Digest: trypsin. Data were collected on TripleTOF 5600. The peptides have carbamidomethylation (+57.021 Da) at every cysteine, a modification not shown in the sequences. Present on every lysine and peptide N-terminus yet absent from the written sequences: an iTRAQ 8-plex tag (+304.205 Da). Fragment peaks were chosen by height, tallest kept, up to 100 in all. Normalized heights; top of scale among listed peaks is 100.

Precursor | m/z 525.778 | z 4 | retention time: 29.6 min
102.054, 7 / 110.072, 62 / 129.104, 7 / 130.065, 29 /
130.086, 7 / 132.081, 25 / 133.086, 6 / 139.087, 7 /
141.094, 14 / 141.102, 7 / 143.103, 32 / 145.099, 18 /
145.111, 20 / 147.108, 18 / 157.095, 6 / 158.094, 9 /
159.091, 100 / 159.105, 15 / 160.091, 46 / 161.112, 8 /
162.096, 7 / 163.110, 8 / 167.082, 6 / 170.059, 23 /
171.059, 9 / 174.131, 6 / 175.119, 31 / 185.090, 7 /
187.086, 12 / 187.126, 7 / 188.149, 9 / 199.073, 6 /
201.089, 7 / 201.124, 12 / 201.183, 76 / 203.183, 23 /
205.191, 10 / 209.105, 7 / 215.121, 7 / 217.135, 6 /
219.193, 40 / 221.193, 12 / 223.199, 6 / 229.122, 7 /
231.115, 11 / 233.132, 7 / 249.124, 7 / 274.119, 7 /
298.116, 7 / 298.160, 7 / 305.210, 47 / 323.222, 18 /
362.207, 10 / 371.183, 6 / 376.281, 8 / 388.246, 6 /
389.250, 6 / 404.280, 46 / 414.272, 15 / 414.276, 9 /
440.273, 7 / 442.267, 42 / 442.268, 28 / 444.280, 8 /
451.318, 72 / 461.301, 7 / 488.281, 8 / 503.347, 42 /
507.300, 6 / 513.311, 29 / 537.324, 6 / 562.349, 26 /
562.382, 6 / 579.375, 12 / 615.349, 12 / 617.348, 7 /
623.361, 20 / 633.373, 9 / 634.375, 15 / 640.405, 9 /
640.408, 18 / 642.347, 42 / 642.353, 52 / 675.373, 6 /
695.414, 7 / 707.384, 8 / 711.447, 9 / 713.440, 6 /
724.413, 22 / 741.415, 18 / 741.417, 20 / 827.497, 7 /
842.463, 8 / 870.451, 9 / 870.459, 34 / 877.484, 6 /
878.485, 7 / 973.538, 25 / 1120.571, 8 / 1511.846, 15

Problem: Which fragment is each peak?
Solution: y1 +K = 451.318, y3 +GD = 623.361, b1 +V = 404.280, b2 +V = 503.347, b3 +H = 640.408, b4 +A = 711.447, b6 +FD = 973.538, b7 +M[Oxidation] = 1120.571, a1 = 376.281, immonium E = 102.054, immonium H = 110.072, tag ion = 305.210

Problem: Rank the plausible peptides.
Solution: VVHAFDM[Oxidation]EDLGDK
Confidence: firm, 99%

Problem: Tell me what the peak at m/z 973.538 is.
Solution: m/z 973.538 represents b6, namely the first 6 residues (VVHAFD), charge 1+.